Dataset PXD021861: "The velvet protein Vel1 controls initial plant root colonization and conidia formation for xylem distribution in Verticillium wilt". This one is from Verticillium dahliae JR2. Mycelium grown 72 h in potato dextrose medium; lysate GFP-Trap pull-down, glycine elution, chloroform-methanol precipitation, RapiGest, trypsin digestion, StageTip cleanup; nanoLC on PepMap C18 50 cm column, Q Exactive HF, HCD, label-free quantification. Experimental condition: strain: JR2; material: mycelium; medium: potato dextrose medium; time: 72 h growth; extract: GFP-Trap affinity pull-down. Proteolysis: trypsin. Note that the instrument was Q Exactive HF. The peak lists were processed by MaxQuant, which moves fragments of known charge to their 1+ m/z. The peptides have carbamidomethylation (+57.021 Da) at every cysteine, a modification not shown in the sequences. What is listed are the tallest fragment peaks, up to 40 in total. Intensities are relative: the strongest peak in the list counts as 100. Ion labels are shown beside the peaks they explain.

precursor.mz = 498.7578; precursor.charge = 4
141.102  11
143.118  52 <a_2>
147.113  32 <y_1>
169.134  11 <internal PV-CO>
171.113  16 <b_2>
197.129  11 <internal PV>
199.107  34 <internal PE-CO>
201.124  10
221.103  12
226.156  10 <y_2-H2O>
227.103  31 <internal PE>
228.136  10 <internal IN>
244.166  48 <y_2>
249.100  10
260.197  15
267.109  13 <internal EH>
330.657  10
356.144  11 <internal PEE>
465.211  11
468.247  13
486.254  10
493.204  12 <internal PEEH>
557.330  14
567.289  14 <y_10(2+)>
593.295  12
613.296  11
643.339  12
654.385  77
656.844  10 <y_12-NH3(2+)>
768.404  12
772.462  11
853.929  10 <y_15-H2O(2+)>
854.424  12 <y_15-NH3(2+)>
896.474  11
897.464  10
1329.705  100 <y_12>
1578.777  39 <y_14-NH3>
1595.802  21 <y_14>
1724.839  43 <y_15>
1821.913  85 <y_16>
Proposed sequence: VAPEEHPVLLTEAPINPK plus a calcium ion in place of two protons (+37.947 Da), site not determined - 0.40
Neutral mass: 1991.002 Da